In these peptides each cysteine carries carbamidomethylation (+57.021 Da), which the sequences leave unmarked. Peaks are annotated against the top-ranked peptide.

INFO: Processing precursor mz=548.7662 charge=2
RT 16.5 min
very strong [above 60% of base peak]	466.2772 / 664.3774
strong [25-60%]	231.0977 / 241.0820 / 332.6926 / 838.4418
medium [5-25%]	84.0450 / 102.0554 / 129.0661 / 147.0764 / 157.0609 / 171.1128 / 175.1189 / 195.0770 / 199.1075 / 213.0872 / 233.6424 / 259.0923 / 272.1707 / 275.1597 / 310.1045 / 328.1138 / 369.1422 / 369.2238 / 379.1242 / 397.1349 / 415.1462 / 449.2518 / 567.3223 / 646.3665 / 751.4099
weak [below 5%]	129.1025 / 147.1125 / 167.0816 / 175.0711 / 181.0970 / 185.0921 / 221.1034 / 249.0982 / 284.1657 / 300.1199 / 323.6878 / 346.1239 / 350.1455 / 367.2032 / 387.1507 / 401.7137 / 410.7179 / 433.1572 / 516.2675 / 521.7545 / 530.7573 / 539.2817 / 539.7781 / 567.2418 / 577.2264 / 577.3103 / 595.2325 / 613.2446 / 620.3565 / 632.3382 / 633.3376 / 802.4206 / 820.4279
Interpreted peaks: {"84.05": "E-H2O immonium", "102.06": "a1", "147.08": "int(SS-CO)", "157.06": "int(SS-H2O)", "167.08": "int(SP-H2O)", "171.11": "int(PT-CO)", "175.07": "int(SS)", "175.12": "y1", "181.10": "int(PT-H2O)", "185.09": "int(SP)", "199.11": "int(PT)", "231.10": "a2", "241.08": "b2-H2O", "259.09": "b2", "272.17": "y2", "275.16": "y5-H2O++", "284.17": "y5++", "323.69": "y6-H2O++", "328.11": "b3-H2O", "332.69": "y6++", "346.12": "b3", "367.20": "y7-H2O++", "369.22": "y3", "410.72": "y8-H2O++", "415.15": "b4-H2O", "433.16": "b4", "449.25": "y4-NH3", "466.28": "y4", "567.32": "y5", "613.24": "b6-H2O", "646.37": "y6-H2O", "664.38": "y6", "751.41": "y7", "820.43": "y8-H2O", "838.44": "y8"}
Best hit: EESSPTPPPR (very high, 99%)
Modifications: none | Calculated monoisotopic mass: 1095.5197 Da | Protein: ATP-dependent zinc metalloprotease FtsH (ftsH, A0A3G8M756) | Residues: 605-614 | Precursor neutral mass: 1095.518 Da | Order not shown by the fragments: none

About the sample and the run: The material is from Methylocystis hydrogenophila. Sample details: strain: SC2; material: cells. Enzyme: trypsin. Run on Q Exactive.